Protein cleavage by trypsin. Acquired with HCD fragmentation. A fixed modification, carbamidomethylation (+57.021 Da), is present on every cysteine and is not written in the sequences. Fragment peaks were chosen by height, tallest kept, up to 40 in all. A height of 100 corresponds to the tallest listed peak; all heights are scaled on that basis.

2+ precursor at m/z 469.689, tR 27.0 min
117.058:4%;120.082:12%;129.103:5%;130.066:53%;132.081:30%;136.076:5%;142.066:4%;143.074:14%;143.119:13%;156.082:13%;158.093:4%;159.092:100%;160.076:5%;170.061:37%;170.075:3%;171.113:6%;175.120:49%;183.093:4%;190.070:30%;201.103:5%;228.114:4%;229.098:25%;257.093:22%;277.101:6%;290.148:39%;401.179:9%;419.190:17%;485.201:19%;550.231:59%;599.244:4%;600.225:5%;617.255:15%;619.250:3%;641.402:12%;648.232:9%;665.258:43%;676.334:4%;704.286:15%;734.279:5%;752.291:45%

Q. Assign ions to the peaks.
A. y1 +R (175.120), y2 +D (290.148), y3 +E (419.190), y4 +M (550.231), y5 +D (665.258), y6 +S (752.291), y1-NH3 (158.093), y3-H2O (401.179), y5-NH3 (648.232), y6-H2O (734.279), imm W (159.092)

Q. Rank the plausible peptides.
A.
1) WSDMEDR (secure)

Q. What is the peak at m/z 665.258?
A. The identity of the m/z 665.258 peak is y5: the last 5 residues (DMEDR), charge 1+.